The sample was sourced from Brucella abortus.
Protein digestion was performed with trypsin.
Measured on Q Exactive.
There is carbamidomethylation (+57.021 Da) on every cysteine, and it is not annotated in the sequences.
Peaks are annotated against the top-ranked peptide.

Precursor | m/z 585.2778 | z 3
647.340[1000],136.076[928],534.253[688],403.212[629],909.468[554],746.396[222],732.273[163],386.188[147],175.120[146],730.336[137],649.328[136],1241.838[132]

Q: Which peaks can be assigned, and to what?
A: y1 = 175.120, y3 = 403.212, y4 = 534.253, y5 = 647.340, y6 = 746.396, y7 = 909.468, b7 = 732.273, y3-NH3 = 386.188, Y immonium = 136.076

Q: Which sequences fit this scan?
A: DTGDEDVLYVLMPMR (0.99)

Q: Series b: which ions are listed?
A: b7.